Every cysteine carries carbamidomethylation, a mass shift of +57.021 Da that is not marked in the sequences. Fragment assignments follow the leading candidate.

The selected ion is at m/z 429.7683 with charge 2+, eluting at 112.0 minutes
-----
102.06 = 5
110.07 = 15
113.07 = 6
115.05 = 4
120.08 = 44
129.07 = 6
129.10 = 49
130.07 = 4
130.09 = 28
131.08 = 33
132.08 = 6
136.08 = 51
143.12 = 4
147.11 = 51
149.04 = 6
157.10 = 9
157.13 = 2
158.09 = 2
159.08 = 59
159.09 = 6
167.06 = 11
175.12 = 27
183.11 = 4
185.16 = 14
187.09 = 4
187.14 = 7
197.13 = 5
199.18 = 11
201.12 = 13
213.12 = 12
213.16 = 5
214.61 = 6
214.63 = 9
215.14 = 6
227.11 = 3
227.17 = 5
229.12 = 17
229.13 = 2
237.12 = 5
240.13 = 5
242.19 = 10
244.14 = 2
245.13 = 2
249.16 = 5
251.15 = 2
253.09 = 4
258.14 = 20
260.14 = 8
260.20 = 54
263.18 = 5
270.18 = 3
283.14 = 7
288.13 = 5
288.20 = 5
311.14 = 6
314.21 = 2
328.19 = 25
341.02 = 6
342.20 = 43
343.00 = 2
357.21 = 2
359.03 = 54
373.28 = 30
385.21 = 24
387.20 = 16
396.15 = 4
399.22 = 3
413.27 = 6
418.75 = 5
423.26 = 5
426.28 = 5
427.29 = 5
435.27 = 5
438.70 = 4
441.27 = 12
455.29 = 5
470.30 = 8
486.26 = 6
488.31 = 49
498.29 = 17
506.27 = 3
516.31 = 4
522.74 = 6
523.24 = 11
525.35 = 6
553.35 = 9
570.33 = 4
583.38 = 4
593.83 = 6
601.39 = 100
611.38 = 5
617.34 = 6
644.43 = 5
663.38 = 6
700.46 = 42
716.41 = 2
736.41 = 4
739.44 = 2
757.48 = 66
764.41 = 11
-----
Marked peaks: {"y1-H2O": 129.10, "y1-NH3": 130.09, "a2": 131.08, "y1": 147.11, "internal GV": 157.10, "b2": 159.08, "internal VI-CO": 185.16, "internal IL-CO": 199.18, "internal ID-CO": 201.12, "internal VI": 213.16, "internal IL": 227.17, "internal ID": 229.12, "b3-H2O": 240.13, "y2-H2O": 242.19, "b3": 258.14, "y2": 260.20, "internal GVI": 270.18, "internal VID": 328.19, "internal IDI": 342.20, "y3": 373.28, "internal GVID": 385.21, "internal VIDI": 441.27, "internal IDIL": 455.29, "y4-H2O": 470.30, "b5": 486.26, "y4": 488.31, "y5-H2O": 583.38, "y5": 601.39, "y6": 700.46, "y7": 757.48}
Sequence: TGVIDILK
Chance of being right: 0.99
Formula: C39H71N9O12; Theoretical neutral mass: 857.5222 Da; Intensity explained: 59%; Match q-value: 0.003; Measured neutral mass: 857.522 Da

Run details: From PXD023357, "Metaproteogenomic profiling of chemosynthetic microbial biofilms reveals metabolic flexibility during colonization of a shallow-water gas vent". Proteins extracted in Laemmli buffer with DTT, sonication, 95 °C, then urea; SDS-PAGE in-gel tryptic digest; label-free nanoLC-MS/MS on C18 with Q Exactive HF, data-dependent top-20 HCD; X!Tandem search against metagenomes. The sample: organism: microbial mat metagenome (Epsilon- and Gammaproteobacteria); material: filamentous microbial biofilm; setting: shallow-water marine gas vent, about 3 m depth; extract: total protein, Laemmli buffer and urea, in-gel trypsin digest; method: label-free nanoLC-MS/MS, C18, Q Exactive HF, data-dependent acquisition. The sample was digested using trypsin.